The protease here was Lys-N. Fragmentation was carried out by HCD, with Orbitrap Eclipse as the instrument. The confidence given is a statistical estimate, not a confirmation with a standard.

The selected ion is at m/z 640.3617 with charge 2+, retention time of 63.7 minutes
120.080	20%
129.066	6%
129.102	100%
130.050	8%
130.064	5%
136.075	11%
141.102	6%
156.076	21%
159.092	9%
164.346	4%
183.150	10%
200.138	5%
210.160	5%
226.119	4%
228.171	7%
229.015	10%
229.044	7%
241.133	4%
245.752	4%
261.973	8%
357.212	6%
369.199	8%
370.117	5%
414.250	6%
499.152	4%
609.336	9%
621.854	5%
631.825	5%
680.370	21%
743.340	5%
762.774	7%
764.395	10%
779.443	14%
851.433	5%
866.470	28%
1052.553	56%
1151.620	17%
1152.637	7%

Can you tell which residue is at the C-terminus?
Phenylalanine, written F.

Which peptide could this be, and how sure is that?
KVWSVASTVRF
Chance of being right: 0.99
Other candidates: -

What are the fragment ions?
ion	m/z
imm(F)	120.080
imm(W)	159.092
b2-H2O	210.160
b2	228.171
b3	414.250
y5	609.336
y6	680.370
y7	779.443
y8	866.470
y9	1052.553
y10	1151.620

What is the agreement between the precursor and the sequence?
The error is +0.3 ppm, given a calculated m/z of 640.3615.

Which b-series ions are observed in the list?
b2 and b3.

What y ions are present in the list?
y5, y6, y7, y8, y9 and y10.

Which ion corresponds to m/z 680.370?
m/z: 680.370 | Ion: y6 | Description: the last 6 residues (ASTVRF), charge 1+